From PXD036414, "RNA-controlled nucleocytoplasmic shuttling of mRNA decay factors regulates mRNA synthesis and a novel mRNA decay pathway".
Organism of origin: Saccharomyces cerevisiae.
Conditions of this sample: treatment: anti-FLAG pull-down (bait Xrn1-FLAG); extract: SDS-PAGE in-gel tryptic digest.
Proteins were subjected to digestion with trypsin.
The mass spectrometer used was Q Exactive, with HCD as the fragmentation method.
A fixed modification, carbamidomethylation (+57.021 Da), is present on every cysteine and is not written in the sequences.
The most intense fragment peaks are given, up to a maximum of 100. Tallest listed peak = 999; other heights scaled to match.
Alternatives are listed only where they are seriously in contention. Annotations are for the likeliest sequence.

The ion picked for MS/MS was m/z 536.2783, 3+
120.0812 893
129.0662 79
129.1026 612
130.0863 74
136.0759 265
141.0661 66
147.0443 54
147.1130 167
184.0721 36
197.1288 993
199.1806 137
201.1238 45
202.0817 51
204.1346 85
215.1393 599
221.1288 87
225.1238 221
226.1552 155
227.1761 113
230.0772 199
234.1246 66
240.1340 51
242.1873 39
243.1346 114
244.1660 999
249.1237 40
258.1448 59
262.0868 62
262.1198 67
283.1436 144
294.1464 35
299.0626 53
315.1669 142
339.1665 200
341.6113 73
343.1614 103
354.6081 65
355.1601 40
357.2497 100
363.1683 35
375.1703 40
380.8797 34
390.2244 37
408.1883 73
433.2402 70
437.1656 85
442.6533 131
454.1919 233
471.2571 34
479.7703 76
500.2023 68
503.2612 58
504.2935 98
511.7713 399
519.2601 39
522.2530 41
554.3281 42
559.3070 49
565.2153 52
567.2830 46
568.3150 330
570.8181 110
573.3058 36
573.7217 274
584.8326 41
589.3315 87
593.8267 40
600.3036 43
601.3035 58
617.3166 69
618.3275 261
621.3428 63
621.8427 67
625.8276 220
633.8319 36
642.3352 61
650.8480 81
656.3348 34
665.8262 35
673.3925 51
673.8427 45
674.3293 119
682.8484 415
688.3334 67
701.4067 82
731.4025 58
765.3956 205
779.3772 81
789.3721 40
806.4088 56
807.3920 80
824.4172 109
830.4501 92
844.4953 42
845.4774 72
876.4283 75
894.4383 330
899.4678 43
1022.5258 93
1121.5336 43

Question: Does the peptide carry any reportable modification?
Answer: Yes. Modification(s): oxidation on M10.

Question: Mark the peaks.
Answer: 147.1130: y1, 244.1660: y2, 357.2497: y3, 618.3275: y5, 765.3956: y6, 894.4383: y7, 1022.5258: y8, 511.7713: y8++, 568.3150: y9++, 625.8276: y10++, 682.8484: y11++, 243.1346: b2, 129.1026: y1-H2O, 130.0863: y1-NH3, 226.1552: y2-H2O, 554.3281: y5-CH4SO, 601.3035: y5-NH3, 876.4283: y7-H2O, 479.7703: y8-CH4SO++, 503.2612: y8-NH3++, 559.3070: y9-H2O++, 593.8267: y10-CH4SO++, 617.3166: y10-NH3++, 650.8480: y11-CH4SO++, 673.8427: y11-H2O++, 674.3293: y11-NH3++, 225.1238: b2-H2O, 339.1665: b3-H2O, 454.1919: b4-H2O, 567.2830: b5-H2O, 824.4172: b7-H2O, 215.1393: a2, 202.0817: int ND-CO, 230.0772: int ND, 234.1246: int FN-CO, 240.1340: int KE-H2O, 242.1873: int LK, 258.1448: int KE, 262.0868: int NM[+15.9949], 262.1198: int FN, 343.1614: int LND, 375.1703: int NM[+15.9949]I, 471.2571: int NDLK, 519.2601: int KEFN, 120.0812: imm(F)

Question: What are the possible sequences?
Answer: ELNDLKEFNM[+15.9949]IPK, 0.99

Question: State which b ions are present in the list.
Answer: b2.

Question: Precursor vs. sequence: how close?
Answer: With a calculated m/z of 536.2764, the error comes to +3.6 ppm.